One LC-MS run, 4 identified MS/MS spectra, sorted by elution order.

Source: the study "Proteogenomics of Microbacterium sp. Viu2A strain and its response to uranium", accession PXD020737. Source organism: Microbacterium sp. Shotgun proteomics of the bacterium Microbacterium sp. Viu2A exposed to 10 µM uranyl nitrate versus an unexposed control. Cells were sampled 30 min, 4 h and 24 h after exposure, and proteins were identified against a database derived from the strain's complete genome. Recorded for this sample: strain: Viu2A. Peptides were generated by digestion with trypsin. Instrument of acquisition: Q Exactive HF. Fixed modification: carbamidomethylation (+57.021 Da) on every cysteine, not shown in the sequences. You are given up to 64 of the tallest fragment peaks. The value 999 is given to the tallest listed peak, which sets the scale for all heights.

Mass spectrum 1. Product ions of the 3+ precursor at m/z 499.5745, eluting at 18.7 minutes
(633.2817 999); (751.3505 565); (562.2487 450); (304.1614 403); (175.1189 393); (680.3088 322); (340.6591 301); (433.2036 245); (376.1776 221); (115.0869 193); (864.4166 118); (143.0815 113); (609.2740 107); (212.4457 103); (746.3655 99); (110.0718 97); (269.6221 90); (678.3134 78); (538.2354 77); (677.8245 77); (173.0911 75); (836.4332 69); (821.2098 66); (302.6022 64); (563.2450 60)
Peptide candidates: {"AAHREDALAEEQ[+0.9840]R": 0.99}
Ions assigned:
(633.2817 999) y5+; (751.3505 565) b7+; (562.2487 450) y4+; (304.1614 403) y2+; (175.1189 393) y1+; (680.3088 322) b6+; (340.6591 301) b6++; (433.2036 245) y3+; (376.1776 221) b7++; (115.0869 193) a2+; (864.4166 118) n/a; (143.0815 113) b2+; (609.2740 107) n/a; (212.4457 103) n/a; (746.3655 99) y6+; (110.0718 97) imm H; (269.6221 90) n/a; (678.3134 78) n/a; (538.2354 77) int. HRED; (677.8245 77) y11++; (173.0911 75) n/a; (836.4332 69) n/a; (821.2098 66) n/a; (302.6022 64) n/a; (563.2450 60) n/a

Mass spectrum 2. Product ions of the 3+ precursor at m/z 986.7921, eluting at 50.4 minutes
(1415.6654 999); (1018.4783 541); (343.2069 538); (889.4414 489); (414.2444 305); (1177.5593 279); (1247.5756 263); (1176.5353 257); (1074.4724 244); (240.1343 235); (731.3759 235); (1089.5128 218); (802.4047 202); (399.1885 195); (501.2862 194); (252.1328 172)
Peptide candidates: {"LSETQNDQSAPTAEAPAASAESATESAPAR": 0.90}
Ions assigned:
(1415.6654 999) y15+; (1018.4783 541) y10+; (343.2069 538) y3+; (889.4414 489) y9+; (414.2444 305) y4+; (1177.5593 279) n/a; (1247.5756 263) y13+; (1176.5353 257) y12+; (1074.4724 244) b10+; (240.1343 235) int. APA; (731.3759 235) y7+; (1089.5128 218) y11+; (802.4047 202) y8+; (399.1885 195) int. PTAE; (501.2862 194) y5+; (252.1328 172) n/a

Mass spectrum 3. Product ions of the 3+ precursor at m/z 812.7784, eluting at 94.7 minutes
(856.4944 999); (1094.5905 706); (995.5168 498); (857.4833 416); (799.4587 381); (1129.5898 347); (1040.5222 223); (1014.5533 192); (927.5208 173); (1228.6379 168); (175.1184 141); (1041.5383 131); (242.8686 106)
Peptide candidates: {"VLTSHTDIAGVIVDSAGPSIVVER at M+1": 0.90}
Ions assigned:
(856.4944 999) y8+; (1094.5905 706) b11+; (995.5168 498) b10+; (857.4833 416) n/a; (799.4587 381) y7+; (1129.5898 347) y11+; (1040.5222 223) n/a; (1014.5533 192) y10+; (927.5208 173) y9+; (1228.6379 168) y12+; (175.1184 141) y1+; (1041.5383 131) n/a; (242.8686 106) n/a

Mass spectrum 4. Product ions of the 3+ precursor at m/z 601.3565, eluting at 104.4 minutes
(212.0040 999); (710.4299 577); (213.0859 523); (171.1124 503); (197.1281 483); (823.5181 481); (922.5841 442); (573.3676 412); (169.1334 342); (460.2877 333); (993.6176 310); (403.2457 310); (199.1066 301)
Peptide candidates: {"VPTPDVSLAVLHLTIAR": 0.90}
Ions assigned:
(212.0040 999) n/a; (710.4299 577) y6+; (213.0859 523) int. PD; (171.1124 503) int. AV; (197.1281 483) b2+; (823.5181 481) y7+; (922.5841 442) y8+; (573.3676 412) y5+; (169.1334 342) a2+; (460.2877 333) y4+; (993.6176 310) y9+; (403.2457 310) n/a; (199.1066 301) int. PT